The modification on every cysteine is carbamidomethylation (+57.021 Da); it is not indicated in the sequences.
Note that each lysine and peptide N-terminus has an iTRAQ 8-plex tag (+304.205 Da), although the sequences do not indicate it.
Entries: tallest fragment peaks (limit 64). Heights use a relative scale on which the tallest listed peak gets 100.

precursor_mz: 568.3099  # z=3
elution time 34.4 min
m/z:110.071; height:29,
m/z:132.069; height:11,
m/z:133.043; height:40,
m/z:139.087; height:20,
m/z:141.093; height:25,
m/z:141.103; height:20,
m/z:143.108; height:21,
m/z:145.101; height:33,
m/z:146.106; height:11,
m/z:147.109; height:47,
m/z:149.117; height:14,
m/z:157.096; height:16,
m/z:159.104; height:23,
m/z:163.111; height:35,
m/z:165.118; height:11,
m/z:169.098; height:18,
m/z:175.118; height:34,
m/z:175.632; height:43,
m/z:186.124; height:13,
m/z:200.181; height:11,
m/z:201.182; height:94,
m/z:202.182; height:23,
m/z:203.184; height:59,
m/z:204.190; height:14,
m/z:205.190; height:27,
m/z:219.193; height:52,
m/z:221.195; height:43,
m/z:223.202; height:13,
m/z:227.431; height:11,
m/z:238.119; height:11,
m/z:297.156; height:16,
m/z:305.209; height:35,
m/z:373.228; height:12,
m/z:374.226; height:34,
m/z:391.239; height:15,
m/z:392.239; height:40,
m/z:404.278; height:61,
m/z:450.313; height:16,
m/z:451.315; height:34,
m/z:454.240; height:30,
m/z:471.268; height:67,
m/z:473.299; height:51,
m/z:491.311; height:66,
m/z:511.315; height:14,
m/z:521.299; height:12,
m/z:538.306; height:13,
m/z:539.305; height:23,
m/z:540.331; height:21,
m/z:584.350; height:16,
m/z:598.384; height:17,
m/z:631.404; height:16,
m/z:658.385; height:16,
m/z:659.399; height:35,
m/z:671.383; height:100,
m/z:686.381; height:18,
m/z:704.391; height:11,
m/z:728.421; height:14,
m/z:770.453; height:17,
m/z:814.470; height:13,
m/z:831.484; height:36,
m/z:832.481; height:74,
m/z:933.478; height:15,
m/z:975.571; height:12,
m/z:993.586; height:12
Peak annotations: 671.383 is y6 | 471.268 is y4 | 491.311 is b2 | 404.278 is b1 | 473.299 is b2-H2O | 133.043 is C(cam) immonium | 659.399 is b4 | 175.118 is y1 | 454.240 is y4-NH3 | 770.453 is y7 | 631.404 is a4 | 297.156 is int PAQ | 584.350 is y5 | 933.478 is b6
Ranked matches:
1) VSPACNVSLPAQR (confidence 99%)
Modified residues: only the fixed ones
Calculated monoisotopic mass: 1701.9139 Da
Matched intensity: 31%
Bonds covered: 8 of 12
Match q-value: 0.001
Order taken from the database: P3-A4, C5-N6, P10-Q12

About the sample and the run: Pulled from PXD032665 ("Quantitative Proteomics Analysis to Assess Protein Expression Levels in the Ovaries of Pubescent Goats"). Derived from Capra hircus. Conditions of this sample: strain: Anhui white goat; material: ovary; itraq mix: prepubertal and pubertal ovaries. The sample was digested using trypsin. Analysis was carried out on Q Exactive HF.